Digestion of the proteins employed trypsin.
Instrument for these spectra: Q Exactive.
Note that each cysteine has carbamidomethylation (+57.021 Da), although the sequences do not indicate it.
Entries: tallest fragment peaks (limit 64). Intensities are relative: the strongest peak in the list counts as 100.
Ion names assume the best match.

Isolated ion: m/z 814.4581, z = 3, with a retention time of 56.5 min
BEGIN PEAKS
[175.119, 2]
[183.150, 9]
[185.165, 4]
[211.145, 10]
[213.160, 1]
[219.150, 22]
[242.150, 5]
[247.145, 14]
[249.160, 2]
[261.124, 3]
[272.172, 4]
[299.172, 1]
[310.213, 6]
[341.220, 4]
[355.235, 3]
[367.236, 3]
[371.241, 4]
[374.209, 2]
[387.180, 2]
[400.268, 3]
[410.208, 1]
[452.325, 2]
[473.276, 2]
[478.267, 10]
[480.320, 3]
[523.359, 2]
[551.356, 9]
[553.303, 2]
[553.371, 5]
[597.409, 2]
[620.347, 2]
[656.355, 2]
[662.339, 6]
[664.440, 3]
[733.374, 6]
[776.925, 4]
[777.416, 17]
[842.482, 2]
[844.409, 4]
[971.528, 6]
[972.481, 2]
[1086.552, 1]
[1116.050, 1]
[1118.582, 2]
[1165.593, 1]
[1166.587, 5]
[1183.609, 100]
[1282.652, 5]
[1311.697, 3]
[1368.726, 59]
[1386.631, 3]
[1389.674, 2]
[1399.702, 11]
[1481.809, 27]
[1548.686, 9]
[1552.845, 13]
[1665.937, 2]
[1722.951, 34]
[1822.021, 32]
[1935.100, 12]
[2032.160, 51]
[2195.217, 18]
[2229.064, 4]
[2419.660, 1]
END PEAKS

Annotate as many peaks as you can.
175.119 [y1] | 272.172 [y2] | 400.268 [y3] | 842.482 [y7] | 971.528 [y8] | 1086.552 [y9] | 1183.609 [y10] | 1311.697 [y11] | 656.355 [y11++] | 1368.726 [y12] | 1481.809 [y13] | 1552.845 [y14] | 776.925 [y14++] | 1665.937 [y15] | 1722.951 [y16] | 1822.021 [y17] | 1935.100 [y18] | 2032.160 [y19] | 2195.217 [y20] | 247.145 [b2] | 410.208 [b3] | 620.347 [b5] | 1165.593 [y10-H2O] | 1166.587 [y10-NH3] | 219.150 [a2] | 183.150 [internal-PL-CO] | 185.165 [internal-LV-CO] | 211.145 [internal-PL] | 213.160 [internal-LV] | 242.150 [internal-GLA] | 261.124 [internal-YP] | 310.213 [internal-PLV] | 341.220 [internal-VGLA] | 355.235 [internal-GLAI] | 367.236 [internal-PLVG] | 374.209 [internal-YPL] | 473.276 [internal-VYPL] | 480.320 [internal-PLVGL] | 551.356 [internal-PLVGLA]

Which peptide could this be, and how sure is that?
1) FVYPLVGLAIGKPDENTQVKPR	99%

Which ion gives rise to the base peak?
m/z 1183.609 = y10; the last 10 residues (PDENTQVKPR), charge 1+.

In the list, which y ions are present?
y1, y2, y3, y7, y8, y9, y10, y11, y12, y13, y14, y15, y16, y17, y18, y19 and y20.

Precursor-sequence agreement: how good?
That is an error of +1.9 ppm, since the calculated m/z is 814.4566.

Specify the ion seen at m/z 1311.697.
Peak at m/z 1311.697, assigned y11: the last 11 residues (KPDENTQVKPR), charge 1+.